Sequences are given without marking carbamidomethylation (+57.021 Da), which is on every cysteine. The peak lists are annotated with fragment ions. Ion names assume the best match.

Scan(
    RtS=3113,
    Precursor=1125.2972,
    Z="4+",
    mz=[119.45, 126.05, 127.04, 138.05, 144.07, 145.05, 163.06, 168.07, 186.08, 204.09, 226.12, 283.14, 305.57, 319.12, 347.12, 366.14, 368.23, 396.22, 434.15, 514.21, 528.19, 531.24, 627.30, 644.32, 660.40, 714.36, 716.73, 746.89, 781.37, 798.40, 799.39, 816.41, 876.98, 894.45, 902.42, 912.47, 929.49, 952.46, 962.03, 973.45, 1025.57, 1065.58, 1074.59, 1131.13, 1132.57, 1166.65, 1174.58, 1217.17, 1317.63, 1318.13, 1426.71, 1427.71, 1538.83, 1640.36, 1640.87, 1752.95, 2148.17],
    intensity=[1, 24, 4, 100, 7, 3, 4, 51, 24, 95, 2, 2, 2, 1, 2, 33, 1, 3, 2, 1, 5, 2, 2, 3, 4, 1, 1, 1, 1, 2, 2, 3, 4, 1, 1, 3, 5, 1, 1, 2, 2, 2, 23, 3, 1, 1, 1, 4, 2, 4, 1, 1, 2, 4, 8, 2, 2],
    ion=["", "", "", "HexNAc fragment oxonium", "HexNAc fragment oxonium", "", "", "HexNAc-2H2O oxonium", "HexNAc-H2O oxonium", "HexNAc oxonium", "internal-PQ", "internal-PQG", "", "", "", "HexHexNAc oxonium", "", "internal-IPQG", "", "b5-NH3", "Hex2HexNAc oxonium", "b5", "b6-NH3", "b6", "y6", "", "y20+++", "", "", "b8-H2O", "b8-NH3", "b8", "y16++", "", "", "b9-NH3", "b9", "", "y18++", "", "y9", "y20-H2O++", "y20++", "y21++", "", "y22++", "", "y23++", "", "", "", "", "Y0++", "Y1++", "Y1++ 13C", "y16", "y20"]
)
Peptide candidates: {"ISDTN[Glycan:HexNAc3Hex5]ITAIPQGLPTSLTEVHLDGNKITK via the M+2 peak": 0.90}
Formula: C188H315N39O86 | Monoisotopic mass: 4495.1474 Da | Share of listed intensity explained: 87% | Bonds covered: 9 of 28 | Neutral mass: 4497.160 Da (M+2 peak) | Residues whose order the peaks leave open: I1-N5, P10-Q11, G12-L13, P14-V20, H21-D23, G24-K29

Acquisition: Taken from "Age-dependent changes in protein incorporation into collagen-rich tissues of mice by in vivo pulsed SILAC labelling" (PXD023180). Sampled organism(s): Mus musculus. Sample conditions: treatment: pulsed SILAC heavy lysine diet. Proteins were proteolysed with trypsin. Method used for fragmentation: HCD.